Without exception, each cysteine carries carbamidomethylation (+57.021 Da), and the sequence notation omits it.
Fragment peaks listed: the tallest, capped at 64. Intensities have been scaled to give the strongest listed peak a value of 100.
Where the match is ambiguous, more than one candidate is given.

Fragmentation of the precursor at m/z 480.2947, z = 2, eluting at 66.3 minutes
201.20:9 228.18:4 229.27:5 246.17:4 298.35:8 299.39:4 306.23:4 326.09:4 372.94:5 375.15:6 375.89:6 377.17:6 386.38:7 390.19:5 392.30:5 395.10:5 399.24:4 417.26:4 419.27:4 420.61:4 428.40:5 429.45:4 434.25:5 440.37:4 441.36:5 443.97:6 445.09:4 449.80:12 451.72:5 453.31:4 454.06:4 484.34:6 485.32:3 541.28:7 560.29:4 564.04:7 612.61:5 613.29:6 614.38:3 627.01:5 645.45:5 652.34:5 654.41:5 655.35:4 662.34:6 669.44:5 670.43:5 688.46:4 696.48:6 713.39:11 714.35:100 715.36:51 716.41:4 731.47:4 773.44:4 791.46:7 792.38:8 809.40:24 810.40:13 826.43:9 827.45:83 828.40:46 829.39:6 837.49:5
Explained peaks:
* 484.34 = y3 +WFK[Label:2H(4)]
* 613.29 = y4 +E
* 714.35 = y5 +T
* 827.45 = y6 +L
* 246.17 = b2 +K[Label:2H(4)]L
* 662.34 = b5 +TEW
* 809.40 = b6 +F
* 228.18 = b2-H2O
* 791.46 = b6-H2O
* 792.38 = b6-NH3
* 298.35 = y4-H2O++ or y2
* 715.36 = y5 M+1
* 828.40 = y6 M+1
Best candidate: K[Label:2H(4)]LTEWFK[Label:2H(4)] [0.99]
Modified residues: a SILAC label on K1 and a SILAC label on K7
Monoisotopic mass: 958.5728 Da
Intensity explained: 57%
Cleavages seen: 6 of 6
From protein: Stalled ribosome sensor GCN1 (GCN1, Q92616)
Taxon: Homo sapiens
Neutral mass: 958.575 Da
Residues the ladder does not order: none

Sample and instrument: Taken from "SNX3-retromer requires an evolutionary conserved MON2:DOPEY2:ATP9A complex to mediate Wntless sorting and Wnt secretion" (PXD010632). Species sampled: Homo sapiens. Experimental condition: strain: RPE-1; material: cell lysate; extract: GFP nanotrap immunoprecipitation; silac channels: GFP (light), GFP-SNX3 (medium), GFP-SNX12 (heavy). The enzyme used for digestion was trypsin. Fragmentation was carried out by CID, with LTQ Orbitrap Velos as the instrument. MS2 resolution: low (0.5 m/z tolerance).